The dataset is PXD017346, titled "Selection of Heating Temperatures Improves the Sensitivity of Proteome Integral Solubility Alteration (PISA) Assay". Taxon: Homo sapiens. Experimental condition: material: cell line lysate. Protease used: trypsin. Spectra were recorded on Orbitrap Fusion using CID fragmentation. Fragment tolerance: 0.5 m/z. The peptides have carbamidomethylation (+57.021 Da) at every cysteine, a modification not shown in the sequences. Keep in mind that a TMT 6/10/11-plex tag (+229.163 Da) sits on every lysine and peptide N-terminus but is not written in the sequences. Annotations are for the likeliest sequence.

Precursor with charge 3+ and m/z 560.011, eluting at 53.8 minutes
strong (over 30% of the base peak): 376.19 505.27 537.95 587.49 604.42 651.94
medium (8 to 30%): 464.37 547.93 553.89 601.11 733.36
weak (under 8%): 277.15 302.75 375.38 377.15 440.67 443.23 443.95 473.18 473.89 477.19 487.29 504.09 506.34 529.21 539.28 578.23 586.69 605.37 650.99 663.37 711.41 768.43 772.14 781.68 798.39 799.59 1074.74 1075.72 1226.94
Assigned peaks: 376.19: y1 +K, 505.27: y2 +E, 604.42: y3 +V, 302.75: y3 2+, 733.36: y4 +E, 440.67: y5 2+ +F, 711.41: b5, 798.39: b6 +S, 473.18: b7 2+ +F, 537.95: b8 2+ +E, 587.49: b9 2+ +V, 651.94: b10 2+ +E, 487.29: y2-H2O, 464.37: b7-H2O 2+, 553.89: precursor-H2O 3+, 377.15: y1 13C, 506.34: y2 13C, 605.37: y3 13C
Assignment: ILALASFEVEK
Certainty: almost certain, 99%
Could also be: none
Modifications: only the fixed ones
Monoisotopic mass: 1677.0119 Da
Share of listed intensity explained: 82%
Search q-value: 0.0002
Taxon: Homo sapiens
Observed mass: 1677.011 Da
Residues whose order the peaks leave open: I1-A5